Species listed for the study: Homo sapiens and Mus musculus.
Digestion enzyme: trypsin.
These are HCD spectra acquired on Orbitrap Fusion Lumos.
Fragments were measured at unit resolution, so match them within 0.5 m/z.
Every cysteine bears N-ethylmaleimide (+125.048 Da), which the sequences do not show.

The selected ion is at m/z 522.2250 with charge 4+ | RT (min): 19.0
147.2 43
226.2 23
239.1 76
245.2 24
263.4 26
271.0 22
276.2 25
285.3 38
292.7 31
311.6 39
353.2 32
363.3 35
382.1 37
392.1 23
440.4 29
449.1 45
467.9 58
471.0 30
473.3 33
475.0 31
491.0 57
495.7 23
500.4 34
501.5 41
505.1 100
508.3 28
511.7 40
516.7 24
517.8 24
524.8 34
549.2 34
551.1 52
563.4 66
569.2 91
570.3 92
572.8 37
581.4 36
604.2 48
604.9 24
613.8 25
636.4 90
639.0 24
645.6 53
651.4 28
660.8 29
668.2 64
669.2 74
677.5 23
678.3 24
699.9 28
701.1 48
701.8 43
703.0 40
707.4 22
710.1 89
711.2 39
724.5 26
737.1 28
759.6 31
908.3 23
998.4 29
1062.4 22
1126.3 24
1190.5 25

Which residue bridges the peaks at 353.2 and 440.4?
Gap of 87.2 observed, consistent with residue mass 87.0 for serine (S).

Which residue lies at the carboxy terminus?
Lysine [K].

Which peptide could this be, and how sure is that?
THNSEVEEDDM(+15.99)DKHQQK [secure]

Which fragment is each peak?
147.2 = y1; 239.1 = b2; 271.0 = y4^2+; 285.3 = b5^2+; 353.2 = b3; 392.1 = y6^2+; 440.4 = b4; 517.8 = p-18^4+; 569.2 = b5; 604.9 = b15^3+; 645.6 = y10^2+; 651.4 = y5-17 or b6-17; 668.2 = y5 or b6; 710.1 = y11^2+ or b12^2+; 759.6 = y12^2+; 908.3 = b8-18

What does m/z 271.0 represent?
The signal at m/z 271.0 is annotated y4^2+: the last 4 residues (HQQK), charge 2+.

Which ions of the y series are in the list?
y1, y4, y6, y10 and y12.

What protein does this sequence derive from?
Protein jagged-1 (JAG1, P78504, Homo sapiens), residues 1151 to 1167; it is shared, with other genes numbering 1.